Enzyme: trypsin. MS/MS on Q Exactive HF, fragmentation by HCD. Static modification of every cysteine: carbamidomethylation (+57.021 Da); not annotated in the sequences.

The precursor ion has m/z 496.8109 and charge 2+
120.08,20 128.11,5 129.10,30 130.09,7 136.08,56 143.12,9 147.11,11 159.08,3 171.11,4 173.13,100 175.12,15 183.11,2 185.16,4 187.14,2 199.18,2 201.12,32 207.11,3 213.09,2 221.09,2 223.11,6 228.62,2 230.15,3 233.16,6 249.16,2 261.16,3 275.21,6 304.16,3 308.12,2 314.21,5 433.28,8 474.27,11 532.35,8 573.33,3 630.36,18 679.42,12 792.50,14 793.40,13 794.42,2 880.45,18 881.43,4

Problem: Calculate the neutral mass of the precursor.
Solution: 991.607 Da, which is the difference m/z − 1.00728 multiplied by 2.

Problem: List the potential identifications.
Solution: {"SILFVGTKK": "99%"}

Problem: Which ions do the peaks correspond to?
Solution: y(1) at 147.11, y(2) at 275.21, y(4) at 433.28, y(5) at 532.35, y(6) at 679.42, y(7) at 792.50, b(2) at 201.12, b(3) at 314.21, y(1)-H2O at 129.10, y(1)-NH3 at 130.09, b(2)-H2O at 183.11, a(2) at 173.13, GT internal at 159.08, TK internal at 230.15, LF-CO internal at 233.16, LF internal at 261.16, FVG internal at 304.16, imm(F) at 120.08